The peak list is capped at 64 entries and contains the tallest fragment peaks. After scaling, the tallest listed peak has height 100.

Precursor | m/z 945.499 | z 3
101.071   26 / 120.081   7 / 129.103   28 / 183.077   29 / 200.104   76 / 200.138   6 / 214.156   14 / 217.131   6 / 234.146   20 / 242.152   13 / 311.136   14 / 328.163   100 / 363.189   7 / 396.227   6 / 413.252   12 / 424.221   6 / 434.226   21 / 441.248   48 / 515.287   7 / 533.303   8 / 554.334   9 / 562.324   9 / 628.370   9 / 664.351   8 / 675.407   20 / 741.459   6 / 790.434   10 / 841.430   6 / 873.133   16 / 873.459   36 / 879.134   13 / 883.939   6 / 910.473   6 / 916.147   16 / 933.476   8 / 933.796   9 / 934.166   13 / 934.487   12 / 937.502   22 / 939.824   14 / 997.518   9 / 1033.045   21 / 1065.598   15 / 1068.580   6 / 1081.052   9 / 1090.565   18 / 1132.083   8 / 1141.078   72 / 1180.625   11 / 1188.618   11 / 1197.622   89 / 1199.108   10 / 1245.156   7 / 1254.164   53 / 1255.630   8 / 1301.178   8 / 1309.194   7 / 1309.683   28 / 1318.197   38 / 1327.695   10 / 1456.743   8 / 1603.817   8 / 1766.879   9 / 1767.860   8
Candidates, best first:
1. AQQIITDAKVYFEFDKFDLKAESK (99%)
Modifications: none
Elemental formula: C131H200N30O40
Source protein: Peptidoglycan-associated lipoprotein (pal, Q726K3)
Location: 54-77
Observed mass: 2833.475 Da
Stretches of unproven order: A1-Q2, T6-D7, S23-K24
Assignments: 101.071 -> imm(Q); 120.081 -> imm(F); 129.103 -> y1-H2O; 183.077 -> b2-NH3; 200.104 -> b2; 214.156 -> int(QI-CO); 234.146 -> y2; 242.152 -> int(QI); 311.136 -> b3-NH3; 328.163 -> b3; 363.189 -> y3; 413.252 -> a4; 424.221 -> b4-NH3; 434.226 -> y4; 441.248 -> b4; 533.303 -> y9^2+; 554.334 -> b5; 562.324 -> y5; 664.351 -> y11^2+; 675.407 -> y6; 790.434 -> y7; 879.134 -> y22^3+; 883.939 -> y14^2+; 933.476 -> y15^2+; 937.502 -> y8; 939.824 -> parent-NH3^3+; 997.518 -> y16^2+; 1033.045 -> y17^2+; 1065.598 -> y9; 1132.083 -> y19-H2O^2+; 1141.078 -> y19^2+; 1180.625 -> y10; 1188.618 -> y20-H2O^2+; 1197.622 -> y20^2+; 1245.156 -> y21-H2O^2+; 1254.164 -> y21^2+; 1301.178 -> b22^2+; 1309.194 -> y22-H2O^2+; 1309.683 -> y11-H2O; 1318.197 -> y22^2+; 1327.695 -> y11; 1456.743 -> y12; 1603.817 -> y13; 1766.879 -> y14

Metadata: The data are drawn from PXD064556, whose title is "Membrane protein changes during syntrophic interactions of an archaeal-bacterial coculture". Species listed for the study: Nitratidesulfovibrio vulgaris str. Hildenborough and Methanococcus maripaludis S2. Recorded for this sample: material: whole cells; medium: CCMA medium, anaerobic, 37 °C; time: stationary phase. The enzyme used for digestion was trypsin. Acquisition: HCD on Orbitrap Exploris 480.